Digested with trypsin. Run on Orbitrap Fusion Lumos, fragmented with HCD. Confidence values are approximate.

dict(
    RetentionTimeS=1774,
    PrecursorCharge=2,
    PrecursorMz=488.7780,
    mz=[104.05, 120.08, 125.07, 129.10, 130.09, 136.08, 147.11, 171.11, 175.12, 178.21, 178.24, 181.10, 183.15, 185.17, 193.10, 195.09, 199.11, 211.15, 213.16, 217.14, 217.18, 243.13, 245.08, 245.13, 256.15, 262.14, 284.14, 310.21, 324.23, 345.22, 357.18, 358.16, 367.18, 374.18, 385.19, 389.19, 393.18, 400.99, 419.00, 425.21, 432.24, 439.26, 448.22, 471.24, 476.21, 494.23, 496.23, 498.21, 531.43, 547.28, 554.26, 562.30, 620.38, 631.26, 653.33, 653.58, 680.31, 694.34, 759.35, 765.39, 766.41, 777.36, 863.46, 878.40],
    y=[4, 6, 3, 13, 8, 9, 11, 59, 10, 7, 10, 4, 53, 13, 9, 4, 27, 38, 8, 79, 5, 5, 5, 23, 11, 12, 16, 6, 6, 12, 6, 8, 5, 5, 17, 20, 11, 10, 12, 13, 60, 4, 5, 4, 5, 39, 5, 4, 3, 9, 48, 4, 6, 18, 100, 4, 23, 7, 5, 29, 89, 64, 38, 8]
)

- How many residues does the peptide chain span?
  Residues: 8.

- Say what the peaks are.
  y1 (175.12), y3 (425.21), y4 (554.26), y5 (653.33), y6 (766.41), y7 (863.46), y7^2+ (432.24), b2 (211.15), b3 (324.23), a2 (183.15), internal PLV (310.21), internal PLVE (439.26), imm. Y (136.08)

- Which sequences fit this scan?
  {"LPLVESYR": "high"}

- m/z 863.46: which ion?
  Ion: y7. m/z: 863.46. Corresponds to the last 7 residues (PLVESYR), charge 1+.

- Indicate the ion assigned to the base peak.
  The ion at m/z 653.33 is y5, corresponding to the last 5 residues (VESYR), charge 1+.

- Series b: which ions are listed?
  b2 and b3.